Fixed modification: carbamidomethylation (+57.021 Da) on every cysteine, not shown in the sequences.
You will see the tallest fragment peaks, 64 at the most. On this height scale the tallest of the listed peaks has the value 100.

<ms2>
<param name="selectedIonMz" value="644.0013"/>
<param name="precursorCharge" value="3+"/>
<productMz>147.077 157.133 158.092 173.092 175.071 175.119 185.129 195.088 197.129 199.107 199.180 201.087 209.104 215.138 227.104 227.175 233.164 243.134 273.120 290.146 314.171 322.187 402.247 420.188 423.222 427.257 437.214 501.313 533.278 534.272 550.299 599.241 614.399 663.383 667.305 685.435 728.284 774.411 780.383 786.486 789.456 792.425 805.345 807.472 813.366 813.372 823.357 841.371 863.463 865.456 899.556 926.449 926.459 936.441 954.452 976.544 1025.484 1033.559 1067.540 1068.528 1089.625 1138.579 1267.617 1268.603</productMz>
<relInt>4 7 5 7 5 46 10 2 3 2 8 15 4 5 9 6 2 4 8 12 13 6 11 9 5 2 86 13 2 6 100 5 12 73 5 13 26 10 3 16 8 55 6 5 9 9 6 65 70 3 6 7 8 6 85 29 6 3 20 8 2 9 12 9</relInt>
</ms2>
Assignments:
- 550.299: y4
- 437.214: y3
- 954.452: b9
- 663.383: y5
- 863.463: y7
- 841.371: b8
- 792.425: y6
- 175.119: y1
- 976.544: y8
- 728.284: b7
- 1067.540: b10
- 201.087: int(AE)
- 314.171: int(LAE)
- 1267.617: b12
- 290.146: y2
- 185.129: int(LA)
- 774.411: y6-H2O
- 1138.579: b11
- 813.372: a8
- 420.188: y3-NH3
- 926.459: a9
- 273.120: y2-NH3
- 199.180: int(LI-CO)
- 157.133: int(LA-CO)
- 173.092: int(AE-CO)
- 936.441: b9-H2O
- 227.175: int(LI)
- 534.272: b10 2+
- 823.357: b8-H2O
- 215.138: int(EL-CO)
- 175.071: b2
- 158.092: y1-NH3
- 599.241: b6
- 243.134: int(EL)
- 147.077: a2
- 1089.625: y9
- 195.088: int(GH)
- 427.257: int(ILAE)
Suggested sequence: SSTEGHELILAELLFDR, firm, 99%
Modified residues: none; Molecular formula: C85H136N22O29; Calculated monoisotopic mass: 1928.9844 Da; Intensity explained: 83%; Backbone bonds with an ion: 12 of 16; Measured neutral mass: 1928.982 Da; Stretches of unproven order: T3-H6

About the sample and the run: The sample analysed here came from Verticillium dahliae JR2. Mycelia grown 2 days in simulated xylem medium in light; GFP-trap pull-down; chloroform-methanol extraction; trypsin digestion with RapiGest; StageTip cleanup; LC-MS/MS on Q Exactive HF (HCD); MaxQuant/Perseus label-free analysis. The sample: strain: JR2; material: mycelium; medium: simulated xylem medium; time: 2 days; extract: GFP pull-down eluate. Digestion was done with trypsin. The instrument used was Q Exactive HF. Multiply charged fragments may be listed at their singly charged m/z, since the data were charge-deconvoluted.